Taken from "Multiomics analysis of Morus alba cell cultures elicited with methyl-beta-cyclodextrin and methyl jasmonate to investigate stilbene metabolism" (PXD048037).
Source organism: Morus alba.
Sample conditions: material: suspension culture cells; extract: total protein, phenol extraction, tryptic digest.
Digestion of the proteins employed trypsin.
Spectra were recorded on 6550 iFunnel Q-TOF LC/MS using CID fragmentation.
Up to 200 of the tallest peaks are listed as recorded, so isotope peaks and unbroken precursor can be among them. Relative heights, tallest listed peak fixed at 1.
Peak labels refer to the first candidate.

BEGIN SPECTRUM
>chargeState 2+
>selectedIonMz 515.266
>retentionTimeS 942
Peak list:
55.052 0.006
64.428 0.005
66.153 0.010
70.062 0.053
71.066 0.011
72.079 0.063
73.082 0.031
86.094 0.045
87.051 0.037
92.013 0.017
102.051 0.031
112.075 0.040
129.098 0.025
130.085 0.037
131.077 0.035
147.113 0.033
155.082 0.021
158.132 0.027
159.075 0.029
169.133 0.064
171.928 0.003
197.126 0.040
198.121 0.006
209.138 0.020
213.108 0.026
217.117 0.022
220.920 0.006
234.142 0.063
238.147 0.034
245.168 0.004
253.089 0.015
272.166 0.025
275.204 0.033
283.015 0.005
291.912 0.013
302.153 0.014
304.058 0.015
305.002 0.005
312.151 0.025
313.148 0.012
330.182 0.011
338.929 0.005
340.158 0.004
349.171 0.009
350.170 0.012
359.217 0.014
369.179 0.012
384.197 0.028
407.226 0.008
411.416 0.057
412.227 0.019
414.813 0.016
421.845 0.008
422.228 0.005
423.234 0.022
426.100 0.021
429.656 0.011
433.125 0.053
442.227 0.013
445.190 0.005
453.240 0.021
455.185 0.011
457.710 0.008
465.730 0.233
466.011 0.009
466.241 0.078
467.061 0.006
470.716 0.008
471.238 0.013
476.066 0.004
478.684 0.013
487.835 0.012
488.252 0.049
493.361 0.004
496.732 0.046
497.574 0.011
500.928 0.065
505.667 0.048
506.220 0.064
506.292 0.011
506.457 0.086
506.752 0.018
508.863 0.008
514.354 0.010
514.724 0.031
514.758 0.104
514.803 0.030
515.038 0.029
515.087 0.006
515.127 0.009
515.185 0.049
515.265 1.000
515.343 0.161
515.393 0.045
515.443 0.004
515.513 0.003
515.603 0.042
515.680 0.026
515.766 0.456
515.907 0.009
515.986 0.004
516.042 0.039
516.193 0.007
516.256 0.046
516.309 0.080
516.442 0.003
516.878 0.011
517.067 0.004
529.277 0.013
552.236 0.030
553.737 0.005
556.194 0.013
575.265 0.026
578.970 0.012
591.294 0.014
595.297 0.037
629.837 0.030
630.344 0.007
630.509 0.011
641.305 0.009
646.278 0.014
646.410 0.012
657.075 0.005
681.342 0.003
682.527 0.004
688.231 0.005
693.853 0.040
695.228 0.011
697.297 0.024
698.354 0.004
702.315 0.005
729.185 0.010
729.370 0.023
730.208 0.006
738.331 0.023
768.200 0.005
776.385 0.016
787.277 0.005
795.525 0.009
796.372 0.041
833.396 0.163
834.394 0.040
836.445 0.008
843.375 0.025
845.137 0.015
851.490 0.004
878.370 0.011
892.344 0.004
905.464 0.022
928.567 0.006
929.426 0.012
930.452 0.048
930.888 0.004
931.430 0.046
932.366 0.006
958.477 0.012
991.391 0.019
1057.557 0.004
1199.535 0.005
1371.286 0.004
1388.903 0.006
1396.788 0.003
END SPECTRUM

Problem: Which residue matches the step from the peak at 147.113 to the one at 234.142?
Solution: The step is 87.029; serine (S) has residue mass 87.032 and matches it.

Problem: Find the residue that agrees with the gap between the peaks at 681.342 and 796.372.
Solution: The two peaks differ by 115.030; this matches aspartate (D), residue mass 115.027.

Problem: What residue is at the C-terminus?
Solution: That is lysine (K).

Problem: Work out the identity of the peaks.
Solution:
| m/z | ion |
|---|---|
| 147.11 | y1 |
| 234.14 | y2 |
| 349.17 | y3 |
| 591.29 | y5 |
| 776.39 | y7 |
| 833.40 | y8 |
| 930.45 | y9 |
| 465.73 | y9++ |
| 197.13 | b2 |
| 681.34 | b7 |
| 796.37 | b8 |
| 130.09 | y1-NH3 |
| 217.12 | y2-NH3 |
| 702.32 | y6-NH3 |
| 169.13 | a2 |
| 506.75 | p-NH3++ |
| 515.27 | p++ |
| 340.16 | internal PGGQ |
| 445.19 | internal LEDS |
| 70.06 | imm P |
| 72.08 | imm V |
| 86.09 | imm L/I |
| 71.07 | imm P M+1 |
| 834.39 | y8 M+1 |

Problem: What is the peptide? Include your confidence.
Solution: VPGGQLEDSK
Confidence: 0.99

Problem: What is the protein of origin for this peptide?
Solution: T-complex protein 1 subunit gamma (L484_020407, W9RFH2, Morus notabilis), residues 1009 to 1018 (not unique: other genes encoding it, 1).

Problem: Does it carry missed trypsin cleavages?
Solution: The peptide contains none.